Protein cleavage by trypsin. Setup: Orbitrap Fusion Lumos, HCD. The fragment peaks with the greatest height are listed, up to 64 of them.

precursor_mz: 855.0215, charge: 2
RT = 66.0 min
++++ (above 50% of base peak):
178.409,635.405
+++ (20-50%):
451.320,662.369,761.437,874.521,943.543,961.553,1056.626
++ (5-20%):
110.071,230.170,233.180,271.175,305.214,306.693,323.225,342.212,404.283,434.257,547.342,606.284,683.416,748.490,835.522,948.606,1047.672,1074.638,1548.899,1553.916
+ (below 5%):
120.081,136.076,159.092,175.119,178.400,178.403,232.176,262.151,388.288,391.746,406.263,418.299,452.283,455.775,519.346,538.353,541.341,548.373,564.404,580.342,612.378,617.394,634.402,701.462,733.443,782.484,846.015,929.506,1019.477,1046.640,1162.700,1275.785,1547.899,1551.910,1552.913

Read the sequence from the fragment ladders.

Converting the precursor at m/z 855.0215 (2+) to neutral mass gives 1708.028 Da.

y ions in order from the C-terminus, measured from water plus a proton (19.018):
y1 451.320: +432.302 = K(+304.21)
y2 538.353: +87.033 = S
y3 635.405: +97.052 = P
y4 748.490: +113.085 = L/I
y5 835.522: +87.032 = S
y6 948.606: +113.084 = L/I
y7 1047.672: +99.066 = V
y8 1162.700: +115.028 = D
y9 1275.785: +113.085 = L/I
Last y -> MH+ (whole peptide): 433.25 = E with the terminal +304.21

b series (read from the N-terminus; start 1.007, a proton):
b1 434.257: +433.250 = E with the terminal +304.21
b2 547.342: +113.085 = L/I
b3 662.369: +115.027 = D
b4 761.437: +99.068 = V
b5 874.521: +113.084 = L/I
b6 961.553: +87.032 = S
b7 1074.638: +113.085 = L/I
Step from the final b ion to the whole peptide (MH+ - H2O): 616.39 = an unassigned stretch

The peptide [TMTpro]-EIDVISIPSK[TMTpro] is the match, with a theoretical mass of 1708.027 Da. Note that the steps do not separate L from I.

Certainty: 99%
Ion assignments: 305.214 -> tag ion, 406.263 -> a1, 434.257 -> b1, 451.320 -> y1, 519.346 -> a2, 538.353 -> y2, 547.342 -> b2, 617.394 -> y3-18, 635.405 -> y3, 662.369 -> b3, 733.443 -> a4, 748.490 -> y4, 761.437 -> b4, 835.522 -> y5, 846.015 -> prec-18^2+, 874.521 -> b5, 943.543 -> b6-18, 948.606 -> y6, 961.553 -> b6, 1046.640 -> a7, 1047.672 -> y7, 1056.626 -> b7-18, 1074.638 -> b7, 1162.700 -> y8, 1275.785 -> y9